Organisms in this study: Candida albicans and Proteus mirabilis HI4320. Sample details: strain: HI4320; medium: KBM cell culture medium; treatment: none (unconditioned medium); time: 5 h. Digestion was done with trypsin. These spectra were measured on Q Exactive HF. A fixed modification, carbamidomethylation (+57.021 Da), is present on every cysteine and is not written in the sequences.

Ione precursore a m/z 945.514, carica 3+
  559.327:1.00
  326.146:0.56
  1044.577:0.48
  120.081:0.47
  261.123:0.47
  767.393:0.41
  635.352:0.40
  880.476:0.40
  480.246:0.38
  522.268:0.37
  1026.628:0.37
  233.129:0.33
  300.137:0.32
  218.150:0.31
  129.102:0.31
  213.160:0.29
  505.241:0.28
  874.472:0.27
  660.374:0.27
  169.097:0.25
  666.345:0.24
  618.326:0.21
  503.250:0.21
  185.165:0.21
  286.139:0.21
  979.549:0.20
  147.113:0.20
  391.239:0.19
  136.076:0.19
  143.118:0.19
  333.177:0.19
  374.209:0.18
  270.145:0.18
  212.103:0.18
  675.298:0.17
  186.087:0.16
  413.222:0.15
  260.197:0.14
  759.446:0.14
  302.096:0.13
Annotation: y5+ 559.327 | PNN internal 326.146 | y10+ 1044.577 | PNNPVI internal 635.352 | PNNPV internal 522.268 | PAM internal 300.137 | y1-H2O+ 129.102 | b2+ 213.160 | y8+ 874.472 | y6+ 660.374 | PYIE internal 503.250 | a2+ 185.165 | DGI internal 286.139 | y1+ 147.113 | y3+ 391.239 | imm Y 136.076 | y3-NH3+ 374.209 | TPA internal 270.145 | PYIEGD internal 675.298 | PAML internal 413.222 | y2+ 260.197 | y7+ 759.446 | EGD internal 302.096
Assignment: LVVPNNPVIPYIEGDGIGIDVTPAMLK, 0.90
Modifications: none
Formula: C130H212N30O38S
Monoisotopic mass: 2833.5300 Da
Matched intensity: 57%
Source protein: Isocitrate dehydrogenase [NADP] (icd, B4EVG5)
Residues: 22-48
Species: Proteus mirabilis
Neutral mass: 2833.520 Da
Further peaks fit a co-eluting peptide: GVLGYTEDAVVSTDFNGEVLTSVFDAK (3+), giving y2+ 218.150 | y3+ 333.177 | y4+ 480.246 | y6+ 666.345 | y7+ 767.393 | y8+ 880.476 | y9+ 979.549